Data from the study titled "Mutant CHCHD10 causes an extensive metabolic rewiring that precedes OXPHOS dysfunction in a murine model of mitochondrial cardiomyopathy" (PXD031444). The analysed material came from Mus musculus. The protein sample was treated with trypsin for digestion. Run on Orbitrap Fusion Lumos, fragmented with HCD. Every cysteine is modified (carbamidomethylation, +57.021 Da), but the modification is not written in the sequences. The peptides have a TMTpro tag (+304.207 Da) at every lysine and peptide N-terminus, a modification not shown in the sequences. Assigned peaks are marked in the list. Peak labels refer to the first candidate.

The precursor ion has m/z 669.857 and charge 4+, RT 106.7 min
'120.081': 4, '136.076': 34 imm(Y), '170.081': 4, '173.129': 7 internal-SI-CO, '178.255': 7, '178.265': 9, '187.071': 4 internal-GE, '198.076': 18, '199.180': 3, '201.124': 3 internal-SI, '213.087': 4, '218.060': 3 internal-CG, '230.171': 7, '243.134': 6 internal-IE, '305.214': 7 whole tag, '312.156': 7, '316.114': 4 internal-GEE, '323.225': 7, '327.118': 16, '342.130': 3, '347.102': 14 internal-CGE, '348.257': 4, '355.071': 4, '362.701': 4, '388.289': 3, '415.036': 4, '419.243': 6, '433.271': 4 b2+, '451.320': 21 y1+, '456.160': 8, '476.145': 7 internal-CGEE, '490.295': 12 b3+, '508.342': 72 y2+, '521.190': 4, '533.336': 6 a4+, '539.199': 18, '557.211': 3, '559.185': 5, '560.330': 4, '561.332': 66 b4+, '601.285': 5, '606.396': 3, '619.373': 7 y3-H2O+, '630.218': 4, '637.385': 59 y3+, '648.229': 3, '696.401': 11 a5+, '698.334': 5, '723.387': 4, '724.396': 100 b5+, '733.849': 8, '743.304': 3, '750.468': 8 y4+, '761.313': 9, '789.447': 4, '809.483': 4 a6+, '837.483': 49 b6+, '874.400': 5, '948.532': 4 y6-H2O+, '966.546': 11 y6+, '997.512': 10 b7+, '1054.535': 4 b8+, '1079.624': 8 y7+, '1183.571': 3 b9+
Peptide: GAGAYICGEETALIESIEGK
P(correct): 0.99
Lower-ranked matches: -
PTMs: only the fixed ones | Formula: C104[13C]14H192N24[15N]4O39S | Calculated monoisotopic mass: 2675.3973 Da | Bond coverage: 14 of 19 | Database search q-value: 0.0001 | Protein match: NADH dehydrogenase [ubiquinone] flavoprotein 1, mitochondrial (Ndufv1, Q91YT0) | Taxon: Mus musculus | Observed mass: 2675.399 Da